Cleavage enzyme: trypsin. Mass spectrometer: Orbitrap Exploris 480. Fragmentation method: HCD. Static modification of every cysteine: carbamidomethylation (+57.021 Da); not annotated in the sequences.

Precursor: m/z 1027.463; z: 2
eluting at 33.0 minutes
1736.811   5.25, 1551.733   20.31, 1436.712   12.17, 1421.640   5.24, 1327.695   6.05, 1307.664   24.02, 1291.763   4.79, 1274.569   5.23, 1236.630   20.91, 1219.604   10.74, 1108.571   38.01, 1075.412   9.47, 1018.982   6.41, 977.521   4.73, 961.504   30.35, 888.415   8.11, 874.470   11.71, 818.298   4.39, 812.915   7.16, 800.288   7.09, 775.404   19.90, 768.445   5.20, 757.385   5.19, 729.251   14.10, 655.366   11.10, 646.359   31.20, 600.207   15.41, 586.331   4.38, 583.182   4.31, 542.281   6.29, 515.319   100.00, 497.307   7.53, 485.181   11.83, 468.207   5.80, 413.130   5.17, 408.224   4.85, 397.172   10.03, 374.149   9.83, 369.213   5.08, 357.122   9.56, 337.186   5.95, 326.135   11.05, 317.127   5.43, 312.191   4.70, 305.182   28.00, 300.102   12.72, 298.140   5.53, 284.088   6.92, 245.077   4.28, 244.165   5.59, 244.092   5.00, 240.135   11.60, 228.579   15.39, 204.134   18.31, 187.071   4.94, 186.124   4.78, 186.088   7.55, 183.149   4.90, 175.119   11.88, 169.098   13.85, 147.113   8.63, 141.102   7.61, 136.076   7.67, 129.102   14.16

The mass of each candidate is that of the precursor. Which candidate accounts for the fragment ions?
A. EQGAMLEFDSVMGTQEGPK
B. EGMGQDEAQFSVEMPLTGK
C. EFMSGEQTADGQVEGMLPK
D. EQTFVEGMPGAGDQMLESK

B fits best. Totals of matched b and y ions: 2 for A, 16 for B, 2 for C and 1 for D.

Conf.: firm
What each peak is:
mz,ion
147.113,y1
204.134,y2
305.182,y3
515.319,y5
646.359,y6
775.404,y7
874.470,y8
961.504,y9
1108.571,y10
1236.630,y11
1307.664,y12
1436.712,y13
1551.733,y14
1736.811,y16
187.071,b2
818.298,b8
129.102,y1-H2O
186.124,y2-H2O
497.307,y5-H2O
757.385,y7-H2O
1219.604,y11-NH3
300.102,b3-H2O
357.122,b4-H2O
485.181,b5-H2O
600.207,b6-H2O
729.251,b7-H2O
800.288,b8-H2O
1075.412,b10-H2O
186.088,GQ internal
244.092,QD internal
245.077,DE internal
312.191,PLT internal
317.127,MGQ internal
369.213,PLTG internal
374.149,GMGQ internal